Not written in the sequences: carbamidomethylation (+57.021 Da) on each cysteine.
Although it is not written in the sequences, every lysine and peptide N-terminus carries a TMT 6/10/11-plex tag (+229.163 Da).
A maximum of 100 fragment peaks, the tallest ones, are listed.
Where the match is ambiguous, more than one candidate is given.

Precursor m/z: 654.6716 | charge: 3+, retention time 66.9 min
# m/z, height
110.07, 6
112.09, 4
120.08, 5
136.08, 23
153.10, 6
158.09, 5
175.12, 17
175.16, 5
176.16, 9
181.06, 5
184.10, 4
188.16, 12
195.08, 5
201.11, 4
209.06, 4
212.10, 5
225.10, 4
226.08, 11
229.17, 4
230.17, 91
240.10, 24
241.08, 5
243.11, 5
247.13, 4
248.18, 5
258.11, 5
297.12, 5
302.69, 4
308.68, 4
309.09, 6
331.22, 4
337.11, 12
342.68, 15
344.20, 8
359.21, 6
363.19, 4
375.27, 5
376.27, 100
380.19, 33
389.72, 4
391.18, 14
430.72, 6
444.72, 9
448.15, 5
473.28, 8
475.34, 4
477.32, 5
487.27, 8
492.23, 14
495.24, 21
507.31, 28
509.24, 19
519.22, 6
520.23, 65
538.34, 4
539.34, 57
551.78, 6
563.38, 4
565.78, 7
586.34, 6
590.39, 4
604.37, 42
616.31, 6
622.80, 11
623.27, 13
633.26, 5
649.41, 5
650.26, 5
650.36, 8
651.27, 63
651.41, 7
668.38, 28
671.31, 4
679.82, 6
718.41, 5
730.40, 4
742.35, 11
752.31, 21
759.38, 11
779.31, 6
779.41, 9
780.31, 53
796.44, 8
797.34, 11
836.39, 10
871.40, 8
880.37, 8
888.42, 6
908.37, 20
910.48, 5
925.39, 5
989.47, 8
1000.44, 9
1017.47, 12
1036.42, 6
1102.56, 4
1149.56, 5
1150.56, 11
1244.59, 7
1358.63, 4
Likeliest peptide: EREDEELNNPMK - 0.99
Formula: C76[13C]8H138N20[15N]2O29S; Calculated mass: 1960.9930 Da; Intensity explained: 36%; Bond coverage: 9 of 11; Species: Homo sapiens; Neutral mass: 1960.993 Da; Order taken from the database: R2-D4
Marked peaks: 376.27: y1, 507.31: y2, 604.37: y3, 302.69: y3^2, 718.41: y4, 359.21: b1, 759.38: b4, 380.19: b4^2, 888.42: b5, 444.72: b5^2, 1017.47: b6, 509.24: b6^2, 565.78: b7^2, 1244.59: b8, 622.80: b8^2, 1358.63: b9, 679.82: b9^2, 742.35: b4-17, 871.40: b5-17, 1000.44: b6-17, 671.31: b9-17^2, 331.22: a1, 989.47: a6, 112.09: imm R-17, 230.17: tag ion

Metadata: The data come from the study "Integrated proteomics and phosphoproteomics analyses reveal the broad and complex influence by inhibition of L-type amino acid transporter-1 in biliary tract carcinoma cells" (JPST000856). The sample originates from Homo sapiens. The sample: strain: KKU-213; material: biliary tract cancer cells; extract: whole proteome. The sample was digested using trypsin. Acquired on Q Exactive.